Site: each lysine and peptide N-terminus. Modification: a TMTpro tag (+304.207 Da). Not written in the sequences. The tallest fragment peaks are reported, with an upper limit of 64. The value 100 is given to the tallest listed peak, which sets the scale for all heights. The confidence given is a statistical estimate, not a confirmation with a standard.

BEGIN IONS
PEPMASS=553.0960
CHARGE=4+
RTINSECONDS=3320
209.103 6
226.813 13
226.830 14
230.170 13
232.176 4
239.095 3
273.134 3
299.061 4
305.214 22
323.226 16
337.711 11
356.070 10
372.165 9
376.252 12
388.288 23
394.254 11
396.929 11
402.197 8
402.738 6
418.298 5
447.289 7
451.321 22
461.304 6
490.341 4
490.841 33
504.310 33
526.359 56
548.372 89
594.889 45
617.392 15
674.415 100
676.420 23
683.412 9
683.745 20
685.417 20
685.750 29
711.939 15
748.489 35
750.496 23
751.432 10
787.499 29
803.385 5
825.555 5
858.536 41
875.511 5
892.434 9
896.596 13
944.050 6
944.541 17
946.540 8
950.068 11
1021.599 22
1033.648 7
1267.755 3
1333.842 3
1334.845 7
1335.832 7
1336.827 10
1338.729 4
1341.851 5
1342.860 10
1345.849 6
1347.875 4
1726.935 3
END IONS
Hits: {"AAGLGIAYHAKPK": 0.99}
PTMs: only the fixed ones
Chemical formula: C84[13C]21H172N20[15N]6O24
Precursor mass error: -0.7 ppm
Intensity explained: 57%
Bonds covered: 12 of 12
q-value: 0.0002
Order not fixed by the main ion series: none
Marked peaks: 209.103: int(HA), 305.214: whole tag, 372.165: int(AYH), 376.252: b1+, 396.929: y5+++, 447.289: b2+, 451.321: y1+, 490.841: y3++, 504.310: b3+, 526.359: y4++, 548.372: y2+, 594.889: y5++, 617.392: b4+, 674.415: b5+, 676.420: y6++, 711.939: y7++, 787.499: b6+, 858.536: b7+, 1021.599: b8+

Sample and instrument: Digestion protease: trypsin. Data were collected on Orbitrap Fusion Lumos.